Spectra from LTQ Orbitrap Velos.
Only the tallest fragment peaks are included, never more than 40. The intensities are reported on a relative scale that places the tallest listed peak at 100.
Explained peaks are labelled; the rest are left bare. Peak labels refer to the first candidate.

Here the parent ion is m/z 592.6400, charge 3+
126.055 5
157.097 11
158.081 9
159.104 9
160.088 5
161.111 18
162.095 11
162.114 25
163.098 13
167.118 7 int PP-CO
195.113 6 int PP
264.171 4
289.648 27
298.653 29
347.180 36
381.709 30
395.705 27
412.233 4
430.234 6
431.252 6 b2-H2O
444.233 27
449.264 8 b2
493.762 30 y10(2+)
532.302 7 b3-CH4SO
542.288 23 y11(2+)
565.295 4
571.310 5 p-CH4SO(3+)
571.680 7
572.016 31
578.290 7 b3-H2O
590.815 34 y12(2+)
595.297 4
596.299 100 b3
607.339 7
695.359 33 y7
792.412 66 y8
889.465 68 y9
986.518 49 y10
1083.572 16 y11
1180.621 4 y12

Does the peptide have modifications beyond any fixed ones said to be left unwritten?
Yep: an iTRAQ 8-plex tag on the N-terminus and oxidation on M3.

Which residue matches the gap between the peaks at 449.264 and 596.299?
For a gap of 147.035, the match is methionine (M) with oxidation, with residue mass 147.035.

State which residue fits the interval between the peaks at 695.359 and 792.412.
Peak-to-peak difference 97.053; matches proline (P), residue mass 97.053.

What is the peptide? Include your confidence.
[iTRAQ8plex]-GSM[Oxidation]PPPPPPAASHGR
Probability correct: 99%

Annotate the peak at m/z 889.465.
The annotation at m/z 889.465 is y9, which stands for the last 9 residues (PPPAASHGR), charge 1+.